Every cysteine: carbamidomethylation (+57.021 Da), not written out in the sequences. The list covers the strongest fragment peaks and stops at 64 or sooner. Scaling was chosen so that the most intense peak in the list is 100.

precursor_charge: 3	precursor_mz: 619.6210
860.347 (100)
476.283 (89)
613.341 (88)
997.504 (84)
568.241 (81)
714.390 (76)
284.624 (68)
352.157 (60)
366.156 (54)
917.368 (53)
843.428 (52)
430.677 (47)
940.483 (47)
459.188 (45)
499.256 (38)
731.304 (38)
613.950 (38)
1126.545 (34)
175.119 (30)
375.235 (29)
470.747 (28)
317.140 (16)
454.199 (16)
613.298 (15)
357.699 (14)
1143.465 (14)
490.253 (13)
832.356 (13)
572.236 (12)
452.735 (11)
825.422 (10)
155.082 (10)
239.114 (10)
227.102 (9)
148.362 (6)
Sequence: CRHNYEGPETHTSLR
How sure: 99%
Lower-ranked matches: nothing close
PTMs: only the fixed ones
Elemental formula: C76H117N27O26S
Monoisotopic mass: 1855.8384 Da
Precursor mass error: +1.5 ppm
Bonds covered: 12 of 14
Fragment annotation:
* 155.08 = internal-GP
* 175.12 = y(1)
* 227.10 = internal-PE
* 239.11 = internal-TH
* 284.62 = b(4)++
* 317.14 = b(2)
* 357.70 = y(6)++
* 366.16 = b(5)++
* 375.24 = y(3)
* 430.68 = b(6)++
* 454.20 = b(3)
* 459.19 = b(7)++
* 470.75 = y(8)++
* 476.28 = y(4)
* 490.25 = y(9)-H2O++
* 499.26 = y(9)++
* 568.24 = b(4)
* 572.24 = b(9)++
* 613.34 = y(5)
* 613.95 = prec-NH3+++
* 714.39 = y(6)
* 731.30 = b(5)
* 825.42 = y(7)-H2O
* 832.36 = a(6)
* 843.43 = y(7)
* 860.35 = b(6)
* 917.37 = b(7)
* 940.48 = y(8)
* 997.50 = y(9)
* 1126.55 = y(10)
* 1143.47 = b(9)

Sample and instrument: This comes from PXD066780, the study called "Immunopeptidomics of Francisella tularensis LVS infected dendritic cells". The peptides under study were measured in the absence of a protease digestion step. Analysis was carried out on Q Exactive.